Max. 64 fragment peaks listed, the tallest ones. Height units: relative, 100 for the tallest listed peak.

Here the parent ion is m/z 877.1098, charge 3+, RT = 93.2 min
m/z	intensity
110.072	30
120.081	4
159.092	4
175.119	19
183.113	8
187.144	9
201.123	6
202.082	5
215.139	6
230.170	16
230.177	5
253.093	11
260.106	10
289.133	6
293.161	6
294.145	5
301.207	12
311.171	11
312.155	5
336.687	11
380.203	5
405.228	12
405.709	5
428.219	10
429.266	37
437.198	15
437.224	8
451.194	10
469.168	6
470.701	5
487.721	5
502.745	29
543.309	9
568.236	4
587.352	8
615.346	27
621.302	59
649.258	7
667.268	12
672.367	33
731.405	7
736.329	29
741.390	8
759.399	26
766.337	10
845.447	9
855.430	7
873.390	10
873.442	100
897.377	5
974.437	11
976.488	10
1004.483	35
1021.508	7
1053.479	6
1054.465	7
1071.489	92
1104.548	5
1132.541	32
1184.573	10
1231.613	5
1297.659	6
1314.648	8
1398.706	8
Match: [+229.1629]-AQWGSNMQVTLIPTHDSEVMR
Match confidence: 0.99
Modified residues: a TMT 6/10/11-plex tag on the N-terminus | Monoisotopic mass: 2628.2991 Da | Precursor mass error: +3.2 ppm | Matched intensity: 84% | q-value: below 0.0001 | From protein: Microtubule-associated protein 1B (MAP1B, P46821) | Protein positions: 2410-2430 | Protein's organism: Homo sapiens | Precursor neutral mass: 2628.308 Da
Peak labels: 175.119 = y1; 405.228 = y3; 621.302 = y5; 736.329 = y6; 873.390 = y7; 437.198 = y7++; 974.437 = y8; 487.721 = y8++; 1071.489 = y9; 1184.573 = y10; 1297.659 = y11; 1398.706 = y12; 301.207 = b1; 429.266 = b2; 615.346 = b3; 672.367 = b4; 759.399 = b5; 873.442 = b6; 1004.483 = b7; 1132.541 = b8; 1231.613 = b9; 289.133 = y2-NH3; 1053.479 = y9-H2O; 1054.465 = y9-NH3; 741.390 = b5-H2O; 855.430 = b6-H2O; 1314.648 = b10-H2O; 587.352 = a3; 731.405 = a5; 845.447 = a6; 976.488 = a7; 1104.548 = a8; 183.113 = int(VT-H2O); 187.144 = int(TL-CO); 201.123 = int(VT); 202.082 = int(SN); 215.139 = int(TL); 253.093 = int(HD); 260.106 = int(MQ); 451.194 = int(PTHD); 469.168 = int(HDSE); 667.268 = int(PTHDSE); 110.072 = imm H; 159.092 = imm W; 230.170 = tag ion

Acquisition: Material from Homo sapiens was analysed. Protease: trypsin. Measured on Q Exactive HF (HCD).